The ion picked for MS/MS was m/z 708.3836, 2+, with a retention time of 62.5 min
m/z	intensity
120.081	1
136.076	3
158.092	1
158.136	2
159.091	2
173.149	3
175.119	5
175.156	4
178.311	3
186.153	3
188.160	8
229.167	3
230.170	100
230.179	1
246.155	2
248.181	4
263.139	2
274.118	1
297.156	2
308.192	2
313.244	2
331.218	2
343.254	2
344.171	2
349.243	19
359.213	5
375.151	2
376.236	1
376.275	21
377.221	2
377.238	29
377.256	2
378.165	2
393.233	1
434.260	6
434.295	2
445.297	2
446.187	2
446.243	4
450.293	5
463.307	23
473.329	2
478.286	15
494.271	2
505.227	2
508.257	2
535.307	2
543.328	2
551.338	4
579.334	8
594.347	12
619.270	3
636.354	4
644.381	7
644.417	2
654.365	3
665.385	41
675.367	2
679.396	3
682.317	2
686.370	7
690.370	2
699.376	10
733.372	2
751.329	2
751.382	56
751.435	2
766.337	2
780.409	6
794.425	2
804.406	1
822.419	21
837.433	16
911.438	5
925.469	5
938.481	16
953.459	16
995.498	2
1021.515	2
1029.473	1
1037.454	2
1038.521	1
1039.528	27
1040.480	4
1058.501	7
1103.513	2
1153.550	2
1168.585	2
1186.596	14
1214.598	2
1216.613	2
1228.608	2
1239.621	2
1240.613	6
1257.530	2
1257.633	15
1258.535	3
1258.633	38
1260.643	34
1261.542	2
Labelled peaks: 376.28 -> y1, 463.31 -> y2, 594.35 -> y3, 665.39 -> y4, 780.41 -> y5, 837.43 -> y6, 938.48 -> y7, 1039.53 -> y8, 377.24 -> b1, 478.29 -> b2, 579.33 -> b3, 636.35 -> b4, 751.38 -> b5, 822.42 -> b6, 953.46 -> b7, 445.30 -> y2-H2O, 1021.52 -> y8-H2O, 733.37 -> b5-H2O, 804.41 -> b6-H2O, 349.24 -> a1, 450.29 -> a2, 551.34 -> a3, 794.43 -> a6, 925.47 -> a7, 699.38 -> precursor-H2O++, 375.15 -> internal TTGD, 120.08 -> imm F, 230.17 -> cleaved tag
Call: [+229.1629]-FTTGDAMSK[+229.1629] - 99%
PTMs: a TMT 6/10/11-plex tag on the N-terminus and a TMT 6/10/11-plex tag on K9
Monoisotopic mass: 1414.7532 Da
Explained intensity: 63%
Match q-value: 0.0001
Protein: Coactosin-like protein (Cotl1, Q9CQI6)
Observed mass: 1414.753 Da

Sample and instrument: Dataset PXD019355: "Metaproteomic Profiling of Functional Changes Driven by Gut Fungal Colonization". The sample comes from Mus musculus. The sample: material: jejunal tissue. Digestion of the proteins employed trypsin. Mass spectrometer Orbitrap Fusion Lumos, fragmentation HCD.